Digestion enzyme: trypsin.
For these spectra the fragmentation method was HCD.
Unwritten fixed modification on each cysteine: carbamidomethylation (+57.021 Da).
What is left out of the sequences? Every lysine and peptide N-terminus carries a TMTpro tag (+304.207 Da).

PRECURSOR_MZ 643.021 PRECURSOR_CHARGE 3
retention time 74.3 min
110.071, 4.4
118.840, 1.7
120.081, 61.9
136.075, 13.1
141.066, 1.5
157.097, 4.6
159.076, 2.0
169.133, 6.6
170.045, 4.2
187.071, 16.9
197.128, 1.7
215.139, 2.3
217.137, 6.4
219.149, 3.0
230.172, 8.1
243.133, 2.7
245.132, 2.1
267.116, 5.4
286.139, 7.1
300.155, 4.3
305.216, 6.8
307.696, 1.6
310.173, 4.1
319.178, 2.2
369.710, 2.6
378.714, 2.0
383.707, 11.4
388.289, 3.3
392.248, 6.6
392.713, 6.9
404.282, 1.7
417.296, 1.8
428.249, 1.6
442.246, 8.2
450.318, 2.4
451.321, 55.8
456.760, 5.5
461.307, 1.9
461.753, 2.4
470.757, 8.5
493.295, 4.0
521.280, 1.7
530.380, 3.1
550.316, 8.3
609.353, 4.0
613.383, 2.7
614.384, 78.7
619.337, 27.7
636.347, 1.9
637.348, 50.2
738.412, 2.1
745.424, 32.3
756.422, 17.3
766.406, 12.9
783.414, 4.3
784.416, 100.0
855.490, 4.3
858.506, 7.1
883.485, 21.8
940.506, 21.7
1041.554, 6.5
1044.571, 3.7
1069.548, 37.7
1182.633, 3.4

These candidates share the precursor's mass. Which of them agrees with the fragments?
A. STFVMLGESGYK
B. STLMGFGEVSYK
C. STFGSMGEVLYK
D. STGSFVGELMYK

Candidate D. Totals of matched b and y ions: 5 for A, 5 for B, 6 for C and 15 for D.

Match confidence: 0.99
Peak annotations: imm F 120.081, imm Y 136.075, internal-TG-H2O 141.066, internal-VG 157.097, internal-TG 159.076, internal-GE 187.071, internal-EL-CO 215.139, internal-LM-CO 217.137, internal-EL 243.133, internal-LM 245.132, internal-VGE 286.139, internal-GEL 300.155, cleaved tag 305.216, y2++ 307.696, b1+ 392.248, y1+ 451.321, b2+ 493.295, b3+ 550.316, a4+ 609.353, y2+ 614.384, b4-H2O+ 619.337, b4+ 637.348, y3+ 745.424, a5+ 756.422, b5-H2O+ 766.406, b5+ 784.416, a6+ 855.490, y4+ 858.506, b6+ 883.485, b7+ 940.506, a8+ 1041.554, y6+ 1044.571, b8+ 1069.548, b9+ 1182.633